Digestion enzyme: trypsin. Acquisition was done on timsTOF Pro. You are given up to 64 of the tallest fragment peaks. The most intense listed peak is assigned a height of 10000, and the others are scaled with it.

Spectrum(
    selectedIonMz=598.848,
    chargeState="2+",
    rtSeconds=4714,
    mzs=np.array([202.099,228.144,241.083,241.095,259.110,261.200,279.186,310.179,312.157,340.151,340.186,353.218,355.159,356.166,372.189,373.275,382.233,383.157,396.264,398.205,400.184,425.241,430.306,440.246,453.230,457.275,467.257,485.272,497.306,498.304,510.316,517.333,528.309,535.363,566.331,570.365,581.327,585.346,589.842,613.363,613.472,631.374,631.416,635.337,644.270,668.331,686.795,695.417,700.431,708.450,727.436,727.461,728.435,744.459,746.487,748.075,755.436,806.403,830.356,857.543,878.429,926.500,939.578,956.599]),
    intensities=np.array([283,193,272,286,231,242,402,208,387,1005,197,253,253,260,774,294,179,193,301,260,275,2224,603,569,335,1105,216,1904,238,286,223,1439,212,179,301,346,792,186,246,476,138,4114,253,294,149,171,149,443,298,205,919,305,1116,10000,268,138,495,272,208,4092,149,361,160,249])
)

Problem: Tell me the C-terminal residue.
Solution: Lysine, K.

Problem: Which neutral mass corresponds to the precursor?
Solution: It comes to 1195.681 Da, via (m/z − 1.00728) × 2.

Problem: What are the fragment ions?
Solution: y3 at 373.275; y4 at 430.306; y5 at 517.333; y6 at 631.374; y7 at 744.459; y8 at 857.543; y9 at 956.599; b2 at 241.083; b3 at 340.151; b4 at 453.230; y6-H2O at 613.363; y7-NH3 at 727.436; y9-NH3 at 939.578; b8-H2O at 806.403; a3 at 312.157; a4 at 425.241; parent-H2O 2+ at 589.842; internal LNSG at 372.189

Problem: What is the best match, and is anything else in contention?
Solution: (pyro)-QEVILNSGILK, 99%

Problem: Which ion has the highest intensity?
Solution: Assignment for m/z 744.459: y7, i.e. the last 7 residues (LNSGILK), charge 1+.

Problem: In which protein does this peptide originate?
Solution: Uncharacterized protein (A0A8C9XGN0, Sander lucioperca), residues 948 to 958 (shared; other genes: 5).